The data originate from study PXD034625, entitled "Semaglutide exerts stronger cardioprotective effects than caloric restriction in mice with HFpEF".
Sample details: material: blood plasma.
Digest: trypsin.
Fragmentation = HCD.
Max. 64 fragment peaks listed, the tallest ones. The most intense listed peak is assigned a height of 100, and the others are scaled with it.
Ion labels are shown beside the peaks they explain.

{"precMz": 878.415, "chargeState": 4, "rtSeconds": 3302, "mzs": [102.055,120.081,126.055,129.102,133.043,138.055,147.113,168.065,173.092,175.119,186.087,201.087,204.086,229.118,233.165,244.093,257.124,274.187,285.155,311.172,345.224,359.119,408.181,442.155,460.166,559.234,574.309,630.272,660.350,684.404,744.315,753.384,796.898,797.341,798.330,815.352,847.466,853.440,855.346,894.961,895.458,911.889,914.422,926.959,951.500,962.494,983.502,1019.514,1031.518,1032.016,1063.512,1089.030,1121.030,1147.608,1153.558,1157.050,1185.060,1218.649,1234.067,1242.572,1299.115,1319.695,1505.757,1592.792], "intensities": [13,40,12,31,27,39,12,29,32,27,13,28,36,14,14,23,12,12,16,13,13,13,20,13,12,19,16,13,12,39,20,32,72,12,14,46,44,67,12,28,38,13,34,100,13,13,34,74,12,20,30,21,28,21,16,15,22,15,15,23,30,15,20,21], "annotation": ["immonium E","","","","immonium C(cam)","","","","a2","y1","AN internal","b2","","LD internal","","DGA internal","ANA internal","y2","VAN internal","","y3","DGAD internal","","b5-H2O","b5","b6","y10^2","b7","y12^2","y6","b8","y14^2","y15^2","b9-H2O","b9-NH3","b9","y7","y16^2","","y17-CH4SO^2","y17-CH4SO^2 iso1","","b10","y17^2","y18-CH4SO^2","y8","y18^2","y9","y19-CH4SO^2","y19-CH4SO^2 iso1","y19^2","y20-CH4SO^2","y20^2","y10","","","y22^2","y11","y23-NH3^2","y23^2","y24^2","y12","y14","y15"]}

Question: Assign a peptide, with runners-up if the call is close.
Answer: AEGSDVANAVLDGADC[+57.0215]IM[+15.9949]LSGETAKGDYPLEAVR
Chance of being right: 0.99

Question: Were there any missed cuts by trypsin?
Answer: The number of missed sites is 1: after K25.